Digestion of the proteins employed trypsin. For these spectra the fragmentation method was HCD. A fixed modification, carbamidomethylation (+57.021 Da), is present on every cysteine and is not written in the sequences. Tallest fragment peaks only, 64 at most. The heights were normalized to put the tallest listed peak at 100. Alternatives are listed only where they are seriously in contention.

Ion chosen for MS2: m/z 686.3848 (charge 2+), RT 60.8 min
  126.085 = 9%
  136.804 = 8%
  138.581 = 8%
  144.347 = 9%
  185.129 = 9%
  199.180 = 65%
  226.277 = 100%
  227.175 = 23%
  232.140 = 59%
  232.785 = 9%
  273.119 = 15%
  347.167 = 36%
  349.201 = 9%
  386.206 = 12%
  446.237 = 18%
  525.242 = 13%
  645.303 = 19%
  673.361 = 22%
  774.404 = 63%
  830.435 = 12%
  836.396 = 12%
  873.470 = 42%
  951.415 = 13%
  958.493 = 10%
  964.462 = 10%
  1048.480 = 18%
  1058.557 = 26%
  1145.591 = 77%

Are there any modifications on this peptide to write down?
Yes. Modification list: deamidation on N11.

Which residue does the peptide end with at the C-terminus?
That is arginine (R).

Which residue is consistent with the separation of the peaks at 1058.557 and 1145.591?
That is a gap of 87.034, so it matches serine (S) (residue mass 87.032).

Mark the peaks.
199.180 [a2], 227.175 [b2], 232.140 [y2], 273.119 [internal SGQ], 347.167 [y3], 446.237 [y4], 673.361 [y6], 774.404 [y7], 873.470 [y8], 1058.557 [y10], 1145.591 [y11]

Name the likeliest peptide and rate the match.
LLSGQVTQVVN(+0.98)GR 0.99

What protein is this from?
SMP-LTD domain-containing protein (CHLRE_01g044650v5, A0A2K3E7M4, Chlamydomonas reinhardtii), residues 673 to 685.

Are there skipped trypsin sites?
None.